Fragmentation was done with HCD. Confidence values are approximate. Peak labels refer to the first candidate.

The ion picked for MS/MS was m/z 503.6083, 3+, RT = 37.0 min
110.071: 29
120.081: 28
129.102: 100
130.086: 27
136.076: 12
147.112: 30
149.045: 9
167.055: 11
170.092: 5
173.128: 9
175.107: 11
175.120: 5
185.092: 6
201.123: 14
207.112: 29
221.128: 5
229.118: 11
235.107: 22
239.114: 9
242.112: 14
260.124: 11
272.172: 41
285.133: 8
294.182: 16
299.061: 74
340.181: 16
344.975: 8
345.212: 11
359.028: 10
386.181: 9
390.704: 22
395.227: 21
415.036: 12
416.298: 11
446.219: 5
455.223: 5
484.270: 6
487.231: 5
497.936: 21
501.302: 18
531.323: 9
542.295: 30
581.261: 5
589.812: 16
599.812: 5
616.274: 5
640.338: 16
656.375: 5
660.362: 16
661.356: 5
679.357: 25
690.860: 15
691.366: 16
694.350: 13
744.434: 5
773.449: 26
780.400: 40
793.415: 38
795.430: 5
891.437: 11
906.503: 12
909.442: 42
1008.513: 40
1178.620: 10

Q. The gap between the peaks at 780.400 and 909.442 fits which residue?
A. The peaks are 129.042 apart, matching glutamate (E) with residue mass 129.043.

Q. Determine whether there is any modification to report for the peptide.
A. None.

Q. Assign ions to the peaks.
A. 147.112 = y1 +K; 294.182 = y2 +F; 395.227 = y3 +T; 542.295 = y4 +F; 679.357 = y5 +H; 340.181 = y5^2+; 780.400 = y6 +T; 390.704 = y6^2+; 909.442 = y7 +E; 455.223 = y7^2+; 1008.513 = y8 +V; 1178.620 = y10 +GI; 589.812 = y10^2+; 640.338 = y11^2+ +T; 690.860 = y12^2+ +T; 501.302 = b5; 129.102 = y1-18; 130.086 = y1-17; 891.437 = y7-18; 446.219 = y7-18^2+; 599.812 = b11-17^2+; 497.936 = prec-17^3+; 201.123 = internal VE-28; 229.118 = internal VE; 239.114 = internal TH; 242.112 = internal TTG-18; 260.124 = internal TTG; 285.133 = internal HF; 386.181 = internal THF; 487.231 = internal THFT; 110.071 = imm. H; 120.081 = imm. F; 691.366 = y12^2+ 13C

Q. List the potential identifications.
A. KTTGIVETHFTFK, secure, 99%